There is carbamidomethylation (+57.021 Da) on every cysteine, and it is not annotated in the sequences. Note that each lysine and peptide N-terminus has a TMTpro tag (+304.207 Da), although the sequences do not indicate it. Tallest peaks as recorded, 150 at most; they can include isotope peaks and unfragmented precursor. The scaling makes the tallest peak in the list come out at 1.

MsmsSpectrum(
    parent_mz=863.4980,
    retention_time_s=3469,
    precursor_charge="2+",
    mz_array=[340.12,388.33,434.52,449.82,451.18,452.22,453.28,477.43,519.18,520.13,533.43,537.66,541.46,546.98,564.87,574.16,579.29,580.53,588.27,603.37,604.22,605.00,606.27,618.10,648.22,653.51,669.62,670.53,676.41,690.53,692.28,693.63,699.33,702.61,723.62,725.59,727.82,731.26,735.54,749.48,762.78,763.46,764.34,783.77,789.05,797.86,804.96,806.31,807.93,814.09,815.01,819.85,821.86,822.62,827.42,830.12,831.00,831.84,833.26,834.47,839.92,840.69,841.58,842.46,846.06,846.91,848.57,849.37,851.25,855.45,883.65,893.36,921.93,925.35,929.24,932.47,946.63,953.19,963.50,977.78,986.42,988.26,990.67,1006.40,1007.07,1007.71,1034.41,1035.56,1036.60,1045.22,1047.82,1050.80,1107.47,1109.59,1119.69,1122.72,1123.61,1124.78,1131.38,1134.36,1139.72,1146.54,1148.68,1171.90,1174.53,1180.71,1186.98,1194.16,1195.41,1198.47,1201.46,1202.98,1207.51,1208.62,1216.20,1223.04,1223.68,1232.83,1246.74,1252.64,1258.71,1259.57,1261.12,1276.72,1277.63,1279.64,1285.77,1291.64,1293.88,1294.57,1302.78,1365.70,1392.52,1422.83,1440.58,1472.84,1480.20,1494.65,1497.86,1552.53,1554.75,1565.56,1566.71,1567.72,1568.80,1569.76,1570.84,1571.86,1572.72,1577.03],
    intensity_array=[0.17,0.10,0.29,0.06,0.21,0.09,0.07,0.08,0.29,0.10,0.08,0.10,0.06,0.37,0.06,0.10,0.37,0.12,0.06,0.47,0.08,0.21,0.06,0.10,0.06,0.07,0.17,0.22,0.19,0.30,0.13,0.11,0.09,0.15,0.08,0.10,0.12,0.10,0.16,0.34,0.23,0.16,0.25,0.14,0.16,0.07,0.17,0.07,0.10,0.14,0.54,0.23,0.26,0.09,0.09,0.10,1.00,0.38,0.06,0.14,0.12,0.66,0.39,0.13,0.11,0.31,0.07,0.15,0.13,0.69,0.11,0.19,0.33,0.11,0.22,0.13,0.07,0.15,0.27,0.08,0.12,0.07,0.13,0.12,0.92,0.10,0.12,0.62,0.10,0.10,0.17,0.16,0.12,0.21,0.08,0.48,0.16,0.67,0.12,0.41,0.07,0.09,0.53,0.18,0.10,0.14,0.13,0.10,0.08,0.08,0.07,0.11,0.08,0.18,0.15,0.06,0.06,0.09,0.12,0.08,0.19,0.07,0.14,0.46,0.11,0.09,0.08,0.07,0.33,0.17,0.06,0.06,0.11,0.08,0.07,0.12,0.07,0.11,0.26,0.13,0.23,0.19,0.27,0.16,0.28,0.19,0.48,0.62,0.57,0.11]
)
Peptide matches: {"ELEESAAIQK": 0.90}
Explained intensity: 10%
Bonds covered: 6 of 9
From protein: Monoacylglycerol lipase ABHD6 (Abhd6, Q8R2Y0)
Protein's organism: Mus musculus
Neutral mass: 1724.981 Da
What each peak is: 855.45 -> prec-NH3++ | 579.29 -> y(2) | 519.18 -> a(2) | 963.50 -> b(6) | 451.18 -> y(1) | 676.41 -> b(3) | 763.46 -> y(4) | 834.47 -> y(5) | 692.28 -> y(3) | 1034.41 -> b(7) | 1119.69 -> a(8) | 648.22 -> a(3)

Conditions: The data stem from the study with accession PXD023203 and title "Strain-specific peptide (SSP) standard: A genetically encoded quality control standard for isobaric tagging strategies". Source organism: Mus musculus. The sample: material: liver; mixed channels: liver from 8 mouse strains (129S1/SvImJ, A/J, C57BL/6J, CAST/EiJ, NOD/ShiLtJ, NZO/HlLtJ, PWK/PhJ, WSB/EiJ). The proteins were cleaved with trypsin. Fragmentation by CID; spectra measured on Orbitrap Eclipse. MS2 resolution: low (0.5 m/z tolerance).